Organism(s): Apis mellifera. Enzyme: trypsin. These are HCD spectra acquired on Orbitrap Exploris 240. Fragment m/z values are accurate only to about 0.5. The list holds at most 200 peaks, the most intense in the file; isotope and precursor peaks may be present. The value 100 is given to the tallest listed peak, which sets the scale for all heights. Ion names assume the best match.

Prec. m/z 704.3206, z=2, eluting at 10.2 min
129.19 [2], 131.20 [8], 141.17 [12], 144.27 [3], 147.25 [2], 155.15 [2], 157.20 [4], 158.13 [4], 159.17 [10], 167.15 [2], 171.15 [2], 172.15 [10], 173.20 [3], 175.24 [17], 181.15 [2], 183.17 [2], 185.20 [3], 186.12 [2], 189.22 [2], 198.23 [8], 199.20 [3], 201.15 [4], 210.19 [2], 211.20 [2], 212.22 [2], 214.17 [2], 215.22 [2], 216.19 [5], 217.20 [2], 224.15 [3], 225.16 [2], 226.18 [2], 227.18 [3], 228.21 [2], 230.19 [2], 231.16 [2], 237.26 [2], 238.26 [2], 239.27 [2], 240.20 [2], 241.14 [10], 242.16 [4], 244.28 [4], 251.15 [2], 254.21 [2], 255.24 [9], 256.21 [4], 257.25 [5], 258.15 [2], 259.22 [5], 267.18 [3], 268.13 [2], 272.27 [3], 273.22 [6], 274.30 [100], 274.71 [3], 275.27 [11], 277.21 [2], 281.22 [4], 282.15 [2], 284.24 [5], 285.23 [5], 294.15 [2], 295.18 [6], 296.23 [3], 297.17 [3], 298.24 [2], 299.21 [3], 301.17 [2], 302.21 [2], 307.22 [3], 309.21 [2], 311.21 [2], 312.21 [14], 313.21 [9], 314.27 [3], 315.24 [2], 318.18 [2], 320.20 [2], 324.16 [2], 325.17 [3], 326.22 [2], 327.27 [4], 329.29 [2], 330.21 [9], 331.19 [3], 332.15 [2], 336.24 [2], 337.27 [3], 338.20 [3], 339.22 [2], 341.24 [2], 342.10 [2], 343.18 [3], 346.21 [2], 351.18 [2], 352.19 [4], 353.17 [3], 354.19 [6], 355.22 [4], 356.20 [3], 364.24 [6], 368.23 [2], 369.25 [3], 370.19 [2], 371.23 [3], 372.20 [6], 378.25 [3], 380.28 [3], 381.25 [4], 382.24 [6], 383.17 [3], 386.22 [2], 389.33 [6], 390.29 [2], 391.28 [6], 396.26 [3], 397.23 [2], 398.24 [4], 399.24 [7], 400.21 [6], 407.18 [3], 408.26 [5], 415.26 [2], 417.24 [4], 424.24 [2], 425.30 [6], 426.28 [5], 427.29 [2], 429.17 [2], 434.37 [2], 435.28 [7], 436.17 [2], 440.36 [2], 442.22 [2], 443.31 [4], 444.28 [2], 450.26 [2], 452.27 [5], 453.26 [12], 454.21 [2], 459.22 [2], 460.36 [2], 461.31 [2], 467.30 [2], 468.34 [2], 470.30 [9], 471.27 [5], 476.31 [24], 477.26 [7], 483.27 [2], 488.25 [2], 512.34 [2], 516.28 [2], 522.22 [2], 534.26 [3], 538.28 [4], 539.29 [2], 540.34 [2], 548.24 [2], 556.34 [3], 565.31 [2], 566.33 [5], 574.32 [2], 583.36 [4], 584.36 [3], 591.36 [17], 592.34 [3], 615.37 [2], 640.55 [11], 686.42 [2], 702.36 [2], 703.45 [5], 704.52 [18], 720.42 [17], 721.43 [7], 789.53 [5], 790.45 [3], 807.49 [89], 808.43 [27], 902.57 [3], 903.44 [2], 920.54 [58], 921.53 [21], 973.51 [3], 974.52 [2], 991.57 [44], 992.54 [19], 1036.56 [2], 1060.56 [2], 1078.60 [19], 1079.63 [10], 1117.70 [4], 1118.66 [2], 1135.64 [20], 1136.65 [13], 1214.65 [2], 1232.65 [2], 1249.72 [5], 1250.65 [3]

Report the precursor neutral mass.
Neutral mass: 1406.627 Da; formula: (m/z − 1.00728) × 2.

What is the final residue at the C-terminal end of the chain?
Residue: arginine (R).

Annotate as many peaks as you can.
y1 +R 175.24, y2 +V 274.30, y4 +SD 476.31, y5 +D 591.36, y6 +E 720.42, y7 +S 807.49, y8 +L 920.54, y9 +A 991.57, y10 +S 1078.60, y11 +G 1135.64, y12 +N 1249.72, b2 +GT 159.17, b3 +N 273.22, b4 +G 330.21, b5 +S 417.24, b6 +A 488.25, y1-H2O 157.20, y2-NH3 257.25, y5-NH3 574.32, y9-H2O 973.51, y10-H2O 1060.56, b2-H2O 141.17, b3-H2O 255.24, b4-H2O 312.21, b5-H2O 399.24, b6-H2O 470.30, b7-H2O 583.36, a2 131.20, a4 302.21, y4 isotope 477.26, y5 isotope 592.34, y6 isotope 721.43, y7 isotope 808.43, y8 isotope 921.53, y9 isotope 992.54, y10 isotope 1079.63, y11 isotope 1136.65, y12 isotope 1250.65

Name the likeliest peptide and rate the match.
GTNGSALSEDSDVR
Confidence: firm

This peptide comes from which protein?
Uncharacterized protein LOC411253 isoform X1 (LOC411253, A0A7M7M4P5), residues 589 to 602.

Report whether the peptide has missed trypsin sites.
Missed sites: 0.

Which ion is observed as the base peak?
That's y2 at m/z 274.30, in other words the last 2 residues (VR), charge 1+.

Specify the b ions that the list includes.
b2, b3, b4, b5 and b6.